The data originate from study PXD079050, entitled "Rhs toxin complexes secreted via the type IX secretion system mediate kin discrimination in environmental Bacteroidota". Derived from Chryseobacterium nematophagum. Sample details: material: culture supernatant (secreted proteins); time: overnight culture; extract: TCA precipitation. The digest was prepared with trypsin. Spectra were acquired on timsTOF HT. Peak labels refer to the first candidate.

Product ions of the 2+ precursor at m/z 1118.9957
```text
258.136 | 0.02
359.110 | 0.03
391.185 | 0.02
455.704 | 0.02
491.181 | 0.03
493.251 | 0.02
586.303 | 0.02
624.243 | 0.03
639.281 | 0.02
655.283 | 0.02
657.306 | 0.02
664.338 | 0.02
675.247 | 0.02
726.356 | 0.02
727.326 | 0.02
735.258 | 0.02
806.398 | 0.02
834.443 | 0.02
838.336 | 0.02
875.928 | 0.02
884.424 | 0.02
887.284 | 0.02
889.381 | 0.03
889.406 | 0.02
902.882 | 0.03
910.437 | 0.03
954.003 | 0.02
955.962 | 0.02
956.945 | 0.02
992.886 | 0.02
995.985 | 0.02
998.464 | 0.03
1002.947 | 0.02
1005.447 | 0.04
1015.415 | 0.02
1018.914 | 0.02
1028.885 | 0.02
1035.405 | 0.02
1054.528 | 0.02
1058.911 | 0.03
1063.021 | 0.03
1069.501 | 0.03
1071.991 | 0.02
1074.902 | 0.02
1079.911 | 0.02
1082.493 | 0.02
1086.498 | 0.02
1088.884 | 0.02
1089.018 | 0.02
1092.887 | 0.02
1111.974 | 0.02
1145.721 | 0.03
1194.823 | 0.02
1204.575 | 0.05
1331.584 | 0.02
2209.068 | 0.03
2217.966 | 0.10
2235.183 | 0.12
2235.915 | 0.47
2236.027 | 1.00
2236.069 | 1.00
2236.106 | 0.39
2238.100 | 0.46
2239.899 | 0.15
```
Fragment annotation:
391.185 y3 +DEK
655.283 y5 +TY
889.406 y7 +YA
1204.575 y10 +TTI
491.181 b4
1086.498 y9-NH3
1015.415 b9-H2O
1331.584 b12-NH3
Interpretation: VEM(+15.99)DENGEITTIYATYDEK (prob. 90%)
Modified residues: oxidation on M3
Formula: C95H145N21O39S
Monoisotopic mass: 2235.9729 Da
Mass error: +1.8 ppm
Bonds covered: 5 of 18
Protein: Glutamine--tRNA ligase (D1632_07540, A0A3M7LD86)
Position in protein: 425-443
Neutral mass: 2235.977 Da